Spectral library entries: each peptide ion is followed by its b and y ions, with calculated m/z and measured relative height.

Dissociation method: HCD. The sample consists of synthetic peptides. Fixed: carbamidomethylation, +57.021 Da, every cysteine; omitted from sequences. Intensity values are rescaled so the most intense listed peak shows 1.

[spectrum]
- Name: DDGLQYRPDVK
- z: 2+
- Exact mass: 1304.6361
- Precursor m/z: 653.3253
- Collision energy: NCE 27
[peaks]
246.181|1.000 y2
1060.469|0.429 b9
777.425|0.267 y6
288.083|0.255 b3
538.298|0.228 y9++
147.113|0.194 y1
458.261|0.120 y4
595.812|0.115 y10++
905.484|0.103 y7
614.362|0.097 y5
401.167|0.089 b4
231.061|0.087 b2
1159.538|0.046 b10
848.390|0.038 b7
945.442|0.021 b8
509.788|0.018 y8++
529.225|0.017 b5

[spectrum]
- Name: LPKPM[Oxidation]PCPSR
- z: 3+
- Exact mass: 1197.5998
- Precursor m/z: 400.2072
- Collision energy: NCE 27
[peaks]
543.265|1.000 y9++
430.691|0.796 y7++
860.375|0.469 y7
359.204|0.371 y3
616.287|0.367 y5
494.739|0.271 y8++
175.119|0.066 y1
308.647|0.059 y5++
583.327|0.028 b5
763.323|0.026 y6
519.234|0.025 y4
211.144|0.019 b2
420.709|0.017 b7++
262.151|0.015 y2
180.106|0.013 y3++
382.165|0.012 y6++
339.239|0.007 b3
292.167|0.007 b5++
340.694|0.005 b6++

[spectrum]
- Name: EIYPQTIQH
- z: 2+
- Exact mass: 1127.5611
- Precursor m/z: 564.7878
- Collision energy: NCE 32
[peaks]
723.378|1.000 y6
362.193|0.896 y6++
243.134|0.469 b2
156.077|0.313 y1
498.267|0.277 y4
886.442|0.236 y7
443.725|0.209 y7++
284.135|0.164 y2
626.326|0.133 y5
397.219|0.102 y3
406.197|0.017 b3
313.666|0.007 y5++

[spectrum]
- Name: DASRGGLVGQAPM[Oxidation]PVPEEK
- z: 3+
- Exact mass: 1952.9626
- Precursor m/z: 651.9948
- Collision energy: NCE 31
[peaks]
471.734|1.000 y8++
698.372|0.743 y6
942.460|0.723 y8
502.251|0.660 y4
1012.517|0.651 b11
756.400|0.418 b8
941.480|0.333 b10
657.331|0.294 b7
813.421|0.208 b9
506.762|0.155 b11++
276.155|0.146 y2
507.252|0.126 y9++
471.244|0.098 b10++
378.704|0.089 b8++
147.113|0.081 y1
407.214|0.080 b9++
845.407|0.075 y7
1256.605|0.028 b13
423.207|0.025 y7++
601.319|0.025 y5
430.204|0.020 b4
628.806|0.019 b13++
555.289|0.018 b12++
329.169|0.015 b7++

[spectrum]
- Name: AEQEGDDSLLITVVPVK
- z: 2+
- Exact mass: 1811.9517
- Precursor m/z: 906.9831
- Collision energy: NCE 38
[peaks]
343.234|1.000 y3
147.113|0.277 y1
201.087|0.268 b2
442.302|0.267 y4
329.146|0.150 b3
642.419|0.150 y6
246.181|0.114 y2
755.503|0.097 y7
868.587|0.070 y8
458.188|0.051 b4
981.671|0.018 y9
1355.778|0.017 y13
1068.703|0.017 y10
541.371|0.017 y5
1183.730|0.016 y11